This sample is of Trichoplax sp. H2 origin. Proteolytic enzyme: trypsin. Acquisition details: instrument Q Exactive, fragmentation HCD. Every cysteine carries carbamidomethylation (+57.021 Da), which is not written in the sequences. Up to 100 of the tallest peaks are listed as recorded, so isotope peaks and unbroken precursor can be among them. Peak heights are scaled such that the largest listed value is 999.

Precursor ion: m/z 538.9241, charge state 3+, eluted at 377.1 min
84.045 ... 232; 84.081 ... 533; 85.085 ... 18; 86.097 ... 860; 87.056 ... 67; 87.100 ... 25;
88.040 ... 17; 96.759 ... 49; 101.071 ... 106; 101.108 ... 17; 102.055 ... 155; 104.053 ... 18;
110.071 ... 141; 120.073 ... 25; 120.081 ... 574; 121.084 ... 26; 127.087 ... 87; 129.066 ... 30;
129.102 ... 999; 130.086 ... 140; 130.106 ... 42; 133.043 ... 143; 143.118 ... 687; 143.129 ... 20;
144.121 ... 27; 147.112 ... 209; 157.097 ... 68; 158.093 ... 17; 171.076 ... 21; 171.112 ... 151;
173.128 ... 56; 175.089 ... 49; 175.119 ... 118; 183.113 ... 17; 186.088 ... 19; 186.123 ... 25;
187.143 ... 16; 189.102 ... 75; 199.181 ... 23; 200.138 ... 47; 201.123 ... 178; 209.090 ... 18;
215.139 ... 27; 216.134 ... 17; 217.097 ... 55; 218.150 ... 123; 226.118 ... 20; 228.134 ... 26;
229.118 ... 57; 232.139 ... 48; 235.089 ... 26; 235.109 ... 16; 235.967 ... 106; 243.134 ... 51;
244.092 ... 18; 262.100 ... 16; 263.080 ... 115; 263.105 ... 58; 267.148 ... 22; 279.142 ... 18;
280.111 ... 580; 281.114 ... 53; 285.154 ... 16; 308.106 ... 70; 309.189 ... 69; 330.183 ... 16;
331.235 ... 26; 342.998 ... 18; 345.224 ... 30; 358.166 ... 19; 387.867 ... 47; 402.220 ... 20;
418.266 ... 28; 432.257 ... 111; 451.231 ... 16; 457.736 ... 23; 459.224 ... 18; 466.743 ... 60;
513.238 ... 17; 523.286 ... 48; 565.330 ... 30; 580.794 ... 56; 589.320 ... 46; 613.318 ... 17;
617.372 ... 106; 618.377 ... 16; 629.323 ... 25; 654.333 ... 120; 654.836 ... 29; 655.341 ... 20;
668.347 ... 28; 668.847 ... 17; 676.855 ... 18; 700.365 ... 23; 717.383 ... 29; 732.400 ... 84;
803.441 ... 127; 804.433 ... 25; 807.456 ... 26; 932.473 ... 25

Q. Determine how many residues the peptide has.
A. It contains 14 residues.

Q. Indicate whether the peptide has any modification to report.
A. Nope.

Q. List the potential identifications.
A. CFFDIEADGKSIGR
Confidence: 99%

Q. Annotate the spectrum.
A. E-H2O immonium = 84.045, K-NH3 immonium = 84.081, K-NH3 immonium iso1 = 85.085, L/I immonium = 86.097, L/I immonium iso1 = 87.100, D immonium = 88.040, K immonium = 101.108, E immonium = 102.055, F immonium = 120.081, F immonium iso1 = 121.084, a1+ = 133.043, y1-NH3+ = 158.093, y1+ = 175.119, y2+ = 232.139, internal ADG = 244.092, a2+ = 280.111, a2+ iso1 = 281.114, b2+ = 308.106, y6++ = 309.189, y3+ = 345.224, y8++ = 402.220, y4+ = 432.257, y9-H2O++ = 457.736, y9++ = 466.743, y10++ = 523.286, y11++ = 580.794, y6+ = 617.372, y6+ iso1 = 618.377, y12++ = 654.333, y12++ iso1 = 654.836, y12++ iso2 = 655.341, y7+ = 732.400, y8+ = 803.441, y9+ = 932.473

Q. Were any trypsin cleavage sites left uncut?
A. 1 (after K10).